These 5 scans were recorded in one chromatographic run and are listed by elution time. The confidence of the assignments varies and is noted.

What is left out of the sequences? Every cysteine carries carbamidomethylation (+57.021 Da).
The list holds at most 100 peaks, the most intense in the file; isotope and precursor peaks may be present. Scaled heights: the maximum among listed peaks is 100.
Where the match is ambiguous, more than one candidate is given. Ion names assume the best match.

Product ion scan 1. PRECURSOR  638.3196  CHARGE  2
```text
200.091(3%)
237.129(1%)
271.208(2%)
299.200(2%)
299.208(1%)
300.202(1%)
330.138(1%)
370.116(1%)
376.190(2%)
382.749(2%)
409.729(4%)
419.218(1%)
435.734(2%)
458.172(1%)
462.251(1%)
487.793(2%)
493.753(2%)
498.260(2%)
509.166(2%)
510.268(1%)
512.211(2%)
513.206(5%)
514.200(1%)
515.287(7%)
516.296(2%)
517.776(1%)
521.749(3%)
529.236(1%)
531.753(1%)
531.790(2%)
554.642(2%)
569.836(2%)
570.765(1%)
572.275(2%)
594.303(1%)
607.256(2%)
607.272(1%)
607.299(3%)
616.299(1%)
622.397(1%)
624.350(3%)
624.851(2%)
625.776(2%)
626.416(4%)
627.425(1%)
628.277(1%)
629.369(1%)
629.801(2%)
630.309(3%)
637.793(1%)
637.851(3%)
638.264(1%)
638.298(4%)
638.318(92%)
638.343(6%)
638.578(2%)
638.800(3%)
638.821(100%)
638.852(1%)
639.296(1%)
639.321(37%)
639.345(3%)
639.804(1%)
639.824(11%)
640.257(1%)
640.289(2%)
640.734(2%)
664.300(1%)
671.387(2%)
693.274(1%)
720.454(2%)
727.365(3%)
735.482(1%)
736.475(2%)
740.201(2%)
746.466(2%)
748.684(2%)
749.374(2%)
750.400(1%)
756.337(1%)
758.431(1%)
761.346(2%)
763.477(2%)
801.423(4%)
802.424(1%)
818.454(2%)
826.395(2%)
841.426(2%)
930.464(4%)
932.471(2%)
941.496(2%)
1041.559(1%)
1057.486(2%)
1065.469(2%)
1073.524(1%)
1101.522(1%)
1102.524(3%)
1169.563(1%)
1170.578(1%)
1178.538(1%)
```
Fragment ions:
| m/z | ion |
|---|---|
| 409.729 | y7++ |
| 498.260 | y5-NH3 |
| 515.287 | y5 |
| 516.296 | y5 isotope |
| 629.801 | parent-NH3++ |
| 638.318 | parent++ |
| 671.387 | y6 |
| 761.346 | b6 |
| 801.423 | y7-NH3 |
| 802.424 | y7-NH3 isotope |
| 818.454 | y7 |
| 930.464 | y8-NH3 |
| 1073.524 | a10 |
| 1101.522 | b10 |
Sequences that fit:
  AQEEFRPAATR, likely
Measured neutral mass: 1274.625 Da

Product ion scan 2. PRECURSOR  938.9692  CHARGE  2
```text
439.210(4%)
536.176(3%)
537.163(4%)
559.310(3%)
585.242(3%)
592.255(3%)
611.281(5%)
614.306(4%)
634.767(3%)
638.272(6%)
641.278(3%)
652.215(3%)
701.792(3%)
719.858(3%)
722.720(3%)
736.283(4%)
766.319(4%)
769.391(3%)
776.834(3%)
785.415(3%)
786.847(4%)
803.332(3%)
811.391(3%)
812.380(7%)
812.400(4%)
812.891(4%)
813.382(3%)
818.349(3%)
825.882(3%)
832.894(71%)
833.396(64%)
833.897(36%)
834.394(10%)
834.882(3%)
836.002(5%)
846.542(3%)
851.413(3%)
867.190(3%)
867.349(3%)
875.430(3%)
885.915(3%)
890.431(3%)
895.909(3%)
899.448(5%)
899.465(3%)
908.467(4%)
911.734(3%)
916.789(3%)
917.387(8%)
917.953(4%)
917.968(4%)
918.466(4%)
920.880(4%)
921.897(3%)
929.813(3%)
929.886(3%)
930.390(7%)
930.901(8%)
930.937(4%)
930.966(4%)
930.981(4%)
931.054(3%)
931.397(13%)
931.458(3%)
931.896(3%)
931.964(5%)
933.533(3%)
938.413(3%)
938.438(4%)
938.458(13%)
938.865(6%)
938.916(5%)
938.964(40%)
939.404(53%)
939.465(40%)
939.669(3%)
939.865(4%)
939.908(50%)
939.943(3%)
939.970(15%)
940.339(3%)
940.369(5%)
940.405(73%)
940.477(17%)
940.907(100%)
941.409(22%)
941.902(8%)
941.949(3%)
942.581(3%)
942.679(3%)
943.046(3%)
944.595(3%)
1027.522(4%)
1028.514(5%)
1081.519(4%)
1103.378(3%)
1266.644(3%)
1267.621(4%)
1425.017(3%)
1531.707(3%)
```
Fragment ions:
| m/z | ion |
|---|---|
| 719.858 | y13++ |
| 785.415 | y6 |
| 832.894 | y15++ |
| 833.396 | y15++ isotope |
| 833.897 | y15++ 2nd isotope |
| 834.394 | y15++ 3rd isotope |
| 899.465 | y7 |
| 1027.522 | y8 |
| 1081.519 | y9-NH3 |
| 1266.644 | y11 |
| 1531.707 | b15 |
Sequences that fit:
  VIPEDGPAAQNPENVK[Carbamyl]R, toss-up
Measured neutral mass: 1875.924 Da

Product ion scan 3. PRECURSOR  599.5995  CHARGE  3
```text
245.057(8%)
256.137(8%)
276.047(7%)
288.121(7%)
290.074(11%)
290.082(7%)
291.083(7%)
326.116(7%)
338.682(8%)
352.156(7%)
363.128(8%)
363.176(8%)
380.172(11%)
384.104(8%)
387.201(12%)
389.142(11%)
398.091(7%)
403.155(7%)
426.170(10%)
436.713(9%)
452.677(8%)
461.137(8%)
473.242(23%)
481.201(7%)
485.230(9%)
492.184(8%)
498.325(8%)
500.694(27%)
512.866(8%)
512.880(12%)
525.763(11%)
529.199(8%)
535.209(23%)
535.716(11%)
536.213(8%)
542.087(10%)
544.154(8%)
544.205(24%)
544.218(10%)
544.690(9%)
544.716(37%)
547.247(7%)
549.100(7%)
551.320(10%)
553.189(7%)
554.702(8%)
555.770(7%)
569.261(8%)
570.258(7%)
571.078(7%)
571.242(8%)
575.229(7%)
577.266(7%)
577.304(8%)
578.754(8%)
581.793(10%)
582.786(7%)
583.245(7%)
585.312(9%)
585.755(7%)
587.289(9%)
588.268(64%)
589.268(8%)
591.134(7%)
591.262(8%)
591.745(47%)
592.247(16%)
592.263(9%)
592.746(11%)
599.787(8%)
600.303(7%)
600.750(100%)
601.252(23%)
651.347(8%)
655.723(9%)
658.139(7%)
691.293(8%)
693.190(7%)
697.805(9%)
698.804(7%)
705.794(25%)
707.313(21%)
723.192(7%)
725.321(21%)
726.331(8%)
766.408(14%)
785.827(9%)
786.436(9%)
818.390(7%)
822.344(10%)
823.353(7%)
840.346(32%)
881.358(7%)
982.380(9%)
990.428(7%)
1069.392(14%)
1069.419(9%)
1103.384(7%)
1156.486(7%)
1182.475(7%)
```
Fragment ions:
| m/z | ion |
|---|---|
| 387.201 | b3 |
| 403.155 | y8-NH3++ |
| 473.242 | y5 |
| 535.209 | y10++ |
| 583.245 | y11-NH3++ |
| 591.745 | y11++ |
| 592.247 | y11++ isotope |
| 592.746 | y11++ 2nd isotope |
| 691.293 | b12++ |
| 705.794 | y13++ |
| 707.313 | y7 |
| 785.827 | y14++ |
| 822.344 | y8 |
| 823.353 | y8 isotope |
| 982.380 | y9 |
| 1069.419 | y10 |
| 1182.475 | y11 |
Sequences that fit:
  ILCEVLSCDHN[Ammonia-loss]GGSPR, toss-up
Measured neutral mass: 1795.777 Da

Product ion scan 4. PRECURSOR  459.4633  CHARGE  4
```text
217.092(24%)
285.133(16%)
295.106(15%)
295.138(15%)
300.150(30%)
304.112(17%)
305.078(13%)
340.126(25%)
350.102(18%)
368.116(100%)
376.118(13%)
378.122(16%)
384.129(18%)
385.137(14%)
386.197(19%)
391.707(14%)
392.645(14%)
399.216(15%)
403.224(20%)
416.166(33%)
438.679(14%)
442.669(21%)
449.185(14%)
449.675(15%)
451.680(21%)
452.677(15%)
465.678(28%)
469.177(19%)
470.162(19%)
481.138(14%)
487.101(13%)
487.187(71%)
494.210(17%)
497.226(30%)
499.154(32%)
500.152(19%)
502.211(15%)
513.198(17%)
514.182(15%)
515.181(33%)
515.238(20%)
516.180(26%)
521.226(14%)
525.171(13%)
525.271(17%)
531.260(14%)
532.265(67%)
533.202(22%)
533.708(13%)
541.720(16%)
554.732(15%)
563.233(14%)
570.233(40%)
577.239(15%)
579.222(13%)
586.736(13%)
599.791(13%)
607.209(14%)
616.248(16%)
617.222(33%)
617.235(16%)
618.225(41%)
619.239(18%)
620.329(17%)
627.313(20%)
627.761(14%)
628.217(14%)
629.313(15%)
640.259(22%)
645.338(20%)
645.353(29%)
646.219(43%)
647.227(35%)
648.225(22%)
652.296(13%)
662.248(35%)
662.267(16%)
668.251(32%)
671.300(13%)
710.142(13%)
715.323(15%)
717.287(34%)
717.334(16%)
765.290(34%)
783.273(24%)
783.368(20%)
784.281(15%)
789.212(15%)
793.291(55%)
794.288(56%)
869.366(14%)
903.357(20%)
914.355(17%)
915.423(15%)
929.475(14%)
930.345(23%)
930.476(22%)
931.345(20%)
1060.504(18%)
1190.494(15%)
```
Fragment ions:
| m/z | ion |
|---|---|
| 386.197 | y4-NH3 |
| 391.707 | y7++ |
| 403.224 | y4 |
| 497.226 | b12+++ |
| 515.238 | y5-NH3 |
| 532.265 | y5 |
| 586.736 | b9-H2O++ |
| 645.353 | y6 |
| 652.296 | b10++ |
| 929.475 | y8 |
| 1060.504 | y9 |
| 1190.494 | b9 |
Sequences that fit:
  IFFDDHMFHIEGAQK, toss-up
  LFFDDHMFHIEGAQK, long shot
I/L variants: identical fragment masses.
Measured neutral mass: 1833.824 Da

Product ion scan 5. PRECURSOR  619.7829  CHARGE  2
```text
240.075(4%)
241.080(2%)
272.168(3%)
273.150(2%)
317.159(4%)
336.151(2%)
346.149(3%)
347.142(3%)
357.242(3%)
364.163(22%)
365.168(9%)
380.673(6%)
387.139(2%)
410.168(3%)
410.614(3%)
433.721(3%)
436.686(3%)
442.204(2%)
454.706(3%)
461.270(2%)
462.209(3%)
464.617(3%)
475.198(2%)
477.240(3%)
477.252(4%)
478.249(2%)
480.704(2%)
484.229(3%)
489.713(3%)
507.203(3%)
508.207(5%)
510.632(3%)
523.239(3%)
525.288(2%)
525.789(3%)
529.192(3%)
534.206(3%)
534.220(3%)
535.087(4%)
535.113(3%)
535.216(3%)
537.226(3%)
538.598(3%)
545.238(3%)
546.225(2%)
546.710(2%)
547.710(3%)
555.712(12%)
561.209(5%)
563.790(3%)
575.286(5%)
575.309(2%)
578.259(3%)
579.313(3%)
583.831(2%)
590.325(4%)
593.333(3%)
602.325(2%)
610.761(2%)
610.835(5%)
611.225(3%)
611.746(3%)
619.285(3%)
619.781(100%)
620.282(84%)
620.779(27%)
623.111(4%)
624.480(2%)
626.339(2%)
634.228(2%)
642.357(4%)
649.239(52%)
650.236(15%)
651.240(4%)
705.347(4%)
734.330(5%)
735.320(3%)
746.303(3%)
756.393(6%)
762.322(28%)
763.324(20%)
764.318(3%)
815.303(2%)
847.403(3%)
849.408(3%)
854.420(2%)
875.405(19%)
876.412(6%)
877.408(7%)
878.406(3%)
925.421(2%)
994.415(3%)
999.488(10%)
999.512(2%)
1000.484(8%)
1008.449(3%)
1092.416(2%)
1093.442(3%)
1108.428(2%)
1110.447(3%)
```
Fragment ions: none
Sequences that fit: unknown
Measured neutral mass: 1237.551 Da

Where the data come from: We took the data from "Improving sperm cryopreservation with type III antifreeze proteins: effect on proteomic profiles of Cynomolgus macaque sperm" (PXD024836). Sample details: organism: Macaca fascicularis; material: sperm. Protease for the digest: trypsin. The spectra were recorded on timsTOF Pro.